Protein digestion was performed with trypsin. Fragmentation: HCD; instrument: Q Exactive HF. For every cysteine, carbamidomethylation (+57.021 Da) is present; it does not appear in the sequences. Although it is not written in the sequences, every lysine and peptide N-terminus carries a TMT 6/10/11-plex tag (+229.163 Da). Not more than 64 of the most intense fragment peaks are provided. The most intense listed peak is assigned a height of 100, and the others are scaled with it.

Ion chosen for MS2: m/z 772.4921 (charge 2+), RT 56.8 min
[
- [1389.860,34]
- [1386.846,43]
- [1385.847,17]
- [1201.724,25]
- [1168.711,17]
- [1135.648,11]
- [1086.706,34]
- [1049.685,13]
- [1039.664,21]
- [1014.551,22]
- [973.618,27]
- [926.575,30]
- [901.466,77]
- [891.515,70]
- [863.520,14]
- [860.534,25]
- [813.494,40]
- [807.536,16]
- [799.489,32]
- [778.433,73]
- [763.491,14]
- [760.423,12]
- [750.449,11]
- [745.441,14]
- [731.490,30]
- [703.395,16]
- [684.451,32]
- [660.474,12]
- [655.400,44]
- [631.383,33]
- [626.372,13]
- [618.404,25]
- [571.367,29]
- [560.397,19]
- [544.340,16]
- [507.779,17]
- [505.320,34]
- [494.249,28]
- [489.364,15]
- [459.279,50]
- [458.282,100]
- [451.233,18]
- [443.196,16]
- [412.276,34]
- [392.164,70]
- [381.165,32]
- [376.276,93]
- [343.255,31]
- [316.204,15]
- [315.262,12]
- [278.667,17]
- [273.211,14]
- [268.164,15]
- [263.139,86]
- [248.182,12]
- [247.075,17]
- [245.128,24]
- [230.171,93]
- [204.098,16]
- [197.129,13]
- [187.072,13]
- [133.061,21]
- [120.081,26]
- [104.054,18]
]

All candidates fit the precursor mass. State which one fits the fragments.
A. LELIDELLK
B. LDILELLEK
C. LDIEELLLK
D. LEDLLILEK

B, LDILELLEK.

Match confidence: 0.99
Annotated peaks:
tag ion 230.171
a1 315.262
b1 343.255
y1 376.276
b2 458.282
y2 505.320
b3 571.367
y3 618.404
b4 684.451
y4 731.490
prec-H2O 2+ 763.491
b5 813.494
y5 860.534
b6 926.575
y6 973.618
b7 1039.664
y7 1086.706
b8 1168.711
y8 1201.724